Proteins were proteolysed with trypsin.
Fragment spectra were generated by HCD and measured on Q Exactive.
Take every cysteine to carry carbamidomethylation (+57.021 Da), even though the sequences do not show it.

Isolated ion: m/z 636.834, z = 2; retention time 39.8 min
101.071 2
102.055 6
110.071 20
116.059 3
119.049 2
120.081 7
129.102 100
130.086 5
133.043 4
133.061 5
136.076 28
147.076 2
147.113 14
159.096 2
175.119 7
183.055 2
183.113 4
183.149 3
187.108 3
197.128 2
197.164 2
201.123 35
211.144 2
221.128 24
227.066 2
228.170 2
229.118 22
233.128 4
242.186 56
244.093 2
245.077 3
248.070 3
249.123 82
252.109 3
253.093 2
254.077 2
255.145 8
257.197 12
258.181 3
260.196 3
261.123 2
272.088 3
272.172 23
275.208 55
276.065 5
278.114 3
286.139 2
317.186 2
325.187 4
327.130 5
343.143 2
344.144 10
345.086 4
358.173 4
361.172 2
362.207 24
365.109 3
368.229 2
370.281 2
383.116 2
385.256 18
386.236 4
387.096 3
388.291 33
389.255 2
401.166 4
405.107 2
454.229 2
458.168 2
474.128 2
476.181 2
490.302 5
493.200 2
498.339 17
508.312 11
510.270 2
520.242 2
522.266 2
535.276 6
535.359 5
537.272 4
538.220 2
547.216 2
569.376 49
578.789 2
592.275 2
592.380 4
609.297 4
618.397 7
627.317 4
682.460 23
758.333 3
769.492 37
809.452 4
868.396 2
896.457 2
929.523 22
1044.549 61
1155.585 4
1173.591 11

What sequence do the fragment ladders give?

The uncharged mass of the precursor at m/z 636.834 (2+) is 1271.653 Da.

y series, read from the C-terminus, starting from water plus a proton (19.018):
y1 175.119: +156.101 = R
y2 272.172: +97.053 = P
y3 385.256: +113.084 = L/I
y4 498.339: +113.083 = L/I
y5 569.376: +71.037 = A
y6 682.460: +113.084 = L/I
y7 769.492: +87.032 = S
y8 929.523: +160.031 = C(+57.02)
y9 1044.549: +115.026 = D
y10 1173.591: +129.042 = E
Step from the final y ion to the whole peptide (MH+): 99.07 = V

b ladder, read from the N-terminal end, beginning with a proton (1.007):
b2 229.118: +228.111 = possibly D + L/I, or E + V, or M + P
b3 344.144: +115.026 = D

Match = VEDCSIALLPR, mass (calc.) = 1271.654 Da. The mass differences alone cannot distinguish L from I.

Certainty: 0.99
Explained peaks: 175.12 -> y1, 272.17 -> y2, 385.26 -> y3, 498.34 -> y4, 569.38 -> y5, 682.46 -> y6, 769.49 -> y7, 929.52 -> y8, 1044.55 -> y9, 1173.59 -> y10, 229.12 -> b2, 344.14 -> b3, 255.15 -> y2-NH3, 368.23 -> y3-NH3, 1155.59 -> y10-H2O, 578.79 -> y10-NH3++, 201.12 -> a2, 387.10 -> EDC-H2O internal, 405.11 -> EDC internal, 476.18 -> DCSI internal, 102.06 -> E immonium, 133.04 -> C(cam) immonium